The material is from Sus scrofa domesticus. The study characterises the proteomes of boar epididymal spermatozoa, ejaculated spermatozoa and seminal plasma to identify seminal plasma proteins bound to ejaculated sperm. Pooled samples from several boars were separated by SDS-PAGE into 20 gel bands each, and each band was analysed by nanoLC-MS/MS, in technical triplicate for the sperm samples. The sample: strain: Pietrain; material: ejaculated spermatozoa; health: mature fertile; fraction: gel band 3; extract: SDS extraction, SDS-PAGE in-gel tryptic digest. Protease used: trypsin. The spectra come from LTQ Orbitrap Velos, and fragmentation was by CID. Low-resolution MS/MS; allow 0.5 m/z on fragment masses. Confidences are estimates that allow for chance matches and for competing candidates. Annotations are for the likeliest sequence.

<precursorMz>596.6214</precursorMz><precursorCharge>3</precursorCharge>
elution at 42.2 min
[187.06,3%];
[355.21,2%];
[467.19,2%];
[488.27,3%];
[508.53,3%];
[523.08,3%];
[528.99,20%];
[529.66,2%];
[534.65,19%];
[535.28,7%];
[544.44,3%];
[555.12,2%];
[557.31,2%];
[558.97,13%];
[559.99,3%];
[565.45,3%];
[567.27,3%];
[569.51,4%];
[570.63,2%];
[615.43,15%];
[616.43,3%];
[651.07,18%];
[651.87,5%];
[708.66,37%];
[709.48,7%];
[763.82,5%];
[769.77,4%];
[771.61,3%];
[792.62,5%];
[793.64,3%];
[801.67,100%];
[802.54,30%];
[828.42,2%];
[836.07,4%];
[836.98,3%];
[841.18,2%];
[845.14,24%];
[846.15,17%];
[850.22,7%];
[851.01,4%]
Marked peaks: 558.97 y9^2+, 615.43 y10^2+, 651.07 y11^2+, 708.66 y12^2+, 801.67 y13^2+, 534.65 y13^3+, 845.14 y14^2+, 187.06 b2, 488.27 b4, 355.21 b3-H2O, 528.99 y13-H2O^3+ or y13-NH3^3+
Matches:
1) VSWDALTQTQAM[Oxidation]HQR (strong)
Formula: C75H118N24O25S; Monoisotopic mass: 1786.8421 Da; Explained intensity: 64%; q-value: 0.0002